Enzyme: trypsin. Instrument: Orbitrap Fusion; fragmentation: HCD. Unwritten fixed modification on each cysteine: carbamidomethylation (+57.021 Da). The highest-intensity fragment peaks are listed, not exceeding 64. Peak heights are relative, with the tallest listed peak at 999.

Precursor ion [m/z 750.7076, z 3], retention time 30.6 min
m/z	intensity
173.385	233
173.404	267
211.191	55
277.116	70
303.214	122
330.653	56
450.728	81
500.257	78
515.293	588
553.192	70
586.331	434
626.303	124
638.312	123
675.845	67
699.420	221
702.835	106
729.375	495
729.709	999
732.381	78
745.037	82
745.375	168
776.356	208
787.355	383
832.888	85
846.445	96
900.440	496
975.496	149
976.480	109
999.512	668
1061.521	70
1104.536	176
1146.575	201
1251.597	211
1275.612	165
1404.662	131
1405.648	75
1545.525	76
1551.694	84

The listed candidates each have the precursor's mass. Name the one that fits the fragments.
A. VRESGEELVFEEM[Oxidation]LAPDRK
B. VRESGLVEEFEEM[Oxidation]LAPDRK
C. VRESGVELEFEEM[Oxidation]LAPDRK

Answer: A
Matched b and y ions by option: 24 for A, 19 for B and 19 for C.

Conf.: 99%
What each peak is:
  303.214 y2
  515.293 y4
  586.331 y5
  699.420 y6
  846.445 y7
  975.496 y8
  1104.536 y9
  1251.597 y10
  626.303 y10^2+
  675.845 y11^2+
  732.381 y12^2+
  787.355 b7
  900.440 b8
  450.728 b8^2+
  999.512 b9
  500.257 b9^2+
  1146.575 b10
  1275.612 b11
  638.312 b11^2+
  1404.662 b12
  702.835 b12^2+
  1551.694 b13
  776.356 b13^2+
  832.888 b14^2+
  729.375 prec-CH4SO^3+
  745.037 prec-NH3^3+
  277.116 internal-FE
  553.192 internal-FEEM[Oxidation]
  729.709 prec-CH4SO^3+ isotope
  745.375 prec-NH3^3+ isotope